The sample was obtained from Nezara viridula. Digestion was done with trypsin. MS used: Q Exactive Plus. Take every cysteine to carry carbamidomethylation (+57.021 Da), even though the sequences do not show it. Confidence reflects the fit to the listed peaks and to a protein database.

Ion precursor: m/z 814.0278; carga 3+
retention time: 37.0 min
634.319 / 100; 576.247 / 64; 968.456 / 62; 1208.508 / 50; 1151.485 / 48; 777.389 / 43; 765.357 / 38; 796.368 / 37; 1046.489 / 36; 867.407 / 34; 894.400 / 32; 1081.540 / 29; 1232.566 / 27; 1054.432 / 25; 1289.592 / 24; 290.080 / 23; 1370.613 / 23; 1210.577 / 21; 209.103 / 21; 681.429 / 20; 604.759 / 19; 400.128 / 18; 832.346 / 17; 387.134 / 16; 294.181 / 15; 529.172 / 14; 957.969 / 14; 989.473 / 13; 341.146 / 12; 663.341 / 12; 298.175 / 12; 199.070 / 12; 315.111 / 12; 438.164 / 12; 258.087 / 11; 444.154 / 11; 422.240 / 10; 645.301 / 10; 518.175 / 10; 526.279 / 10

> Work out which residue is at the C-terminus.
K (lysine).

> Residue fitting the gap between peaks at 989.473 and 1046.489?
A difference of 57.016 is observed; it matches glycine (G), residue mass 57.021.

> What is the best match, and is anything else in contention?
TPVIHDNPN(deam)GWGPCEMPDQFK
Confidence in the match: very high, 98%
Alternative assignments: -

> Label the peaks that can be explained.
290.080 -> int. CE, 294.181 -> y2, 298.175 -> b3, 315.111 -> int. GPC, 341.146 -> int. PDQ, 387.134 -> int. PCE, 422.240 -> y3, 444.154 -> int. GPCE, 518.175 -> int. PCEM, 576.247 -> y9^2, 604.759 -> y10^2, 634.319 -> y5, 645.301 -> b12^2, 663.341 -> b6, 765.357 -> y6, 777.389 -> b7, 832.346 -> y14^2, 894.400 -> y7, 989.473 -> b9, 1046.489 -> b10, 1054.432 -> y8, 1151.485 -> y9, 1208.508 -> y10, 1232.566 -> b11, 1289.592 -> b12

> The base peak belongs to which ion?
You are looking at y5 at m/z 634.319, which corresponds to the last 5 residues (PDQFK), charge 1+.

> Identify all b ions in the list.
b3, b6, b7, b9, b10, b11 and b12.